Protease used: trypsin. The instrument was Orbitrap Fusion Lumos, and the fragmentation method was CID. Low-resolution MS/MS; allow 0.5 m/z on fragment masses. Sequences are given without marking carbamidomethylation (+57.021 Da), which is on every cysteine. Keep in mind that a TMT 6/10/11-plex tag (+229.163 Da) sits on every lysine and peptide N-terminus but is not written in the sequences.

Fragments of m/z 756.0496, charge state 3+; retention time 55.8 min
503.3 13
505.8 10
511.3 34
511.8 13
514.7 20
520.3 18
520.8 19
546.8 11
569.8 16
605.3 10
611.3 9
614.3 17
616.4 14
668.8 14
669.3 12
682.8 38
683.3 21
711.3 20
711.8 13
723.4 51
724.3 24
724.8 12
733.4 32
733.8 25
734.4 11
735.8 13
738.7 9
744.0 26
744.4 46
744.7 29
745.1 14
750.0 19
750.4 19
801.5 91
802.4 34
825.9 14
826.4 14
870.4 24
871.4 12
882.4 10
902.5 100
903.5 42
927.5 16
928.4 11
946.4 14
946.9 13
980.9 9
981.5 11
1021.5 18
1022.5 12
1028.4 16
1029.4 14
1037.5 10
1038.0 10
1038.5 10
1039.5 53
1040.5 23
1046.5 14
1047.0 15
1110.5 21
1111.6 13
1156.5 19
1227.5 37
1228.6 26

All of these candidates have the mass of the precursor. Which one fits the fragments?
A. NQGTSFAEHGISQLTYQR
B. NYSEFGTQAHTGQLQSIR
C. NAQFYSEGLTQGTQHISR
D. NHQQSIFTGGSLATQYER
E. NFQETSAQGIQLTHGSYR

NYSEFGTQAHTGQLQSIR, candidate B. Compare the matched b and y ions: 1 for A, 20 for B, 3 for C, 2 for D and 1 for E.

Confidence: almost certain, 99%
Interpreted peaks:
| m/z | ion |
|---|---|
| 503.3 | y4+ |
| 616.4 | y5+ +L |
| 744.4 | y6+ +Q |
| 801.5 | y7+ +G |
| 902.5 | y8+ +T |
| 1039.5 | y9+ +H |
| 520.3 | y9++ |
| 1110.5 | y10+ +A |
| 723.4 | b4+ |
| 870.4 | b5+ +F |
| 927.5 | b6+ +G |
| 1028.4 | b7+ +T |
| 1156.5 | b8+ +Q |
| 1227.5 | b9+ +A |
| 614.3 | b9++ |
| 682.8 | b10++ +H |
| 733.4 | b11++ +T |
| 826.4 | b13++ +GQ |
| 882.4 | b14++ +L |
| 946.4 | b15++ +Q |
| 1047.0 | b17++ +SI |
| 750.4 | parent-H2O+++ |
| 724.3 | b4+ 13C |
| 802.4 | y7+ 13C |
| 871.4 | b5+ 13C |
| 903.5 | y8+ 13C |
| 928.4 | b6+ 13C |
| 1040.5 | y9+ 13C |
| 1111.6 | y10+ 13C |
| 1228.6 | b9+ 13C |